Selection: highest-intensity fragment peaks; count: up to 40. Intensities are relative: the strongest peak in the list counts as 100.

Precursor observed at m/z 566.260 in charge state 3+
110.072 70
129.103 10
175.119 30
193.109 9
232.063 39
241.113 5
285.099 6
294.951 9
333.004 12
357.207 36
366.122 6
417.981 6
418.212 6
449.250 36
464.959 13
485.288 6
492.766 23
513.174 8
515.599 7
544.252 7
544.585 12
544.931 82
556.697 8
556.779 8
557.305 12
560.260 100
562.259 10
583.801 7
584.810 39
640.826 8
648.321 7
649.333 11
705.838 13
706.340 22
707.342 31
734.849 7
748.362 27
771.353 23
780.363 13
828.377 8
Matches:
- HM[+15.9949]DEPSSPSRPGLDR (good, 90%)
Intensity explained: 64%
Taxon: Homo sapiens
Neutral mass: 1695.758 Da
Fragment matches: 175.119 is y1, 557.305 is y5, 357.207 is y6(2+), 449.250 is y8(2+), 492.766 is y9(2+), 584.810 is y11(2+), 649.333 is y12(2+), 780.363 is y14(2+), 285.099 is b2, 748.362 is y14-CH4SO(2+), 771.353 is y14-H2O(2+), 544.931 is parent-CH4SO(3+), 560.260 is parent-H2O(3+), 110.072 is imm. H

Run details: Organism(s): Homo sapiens. Enzyme: trypsin. For these spectra the fragmentation method was HCD.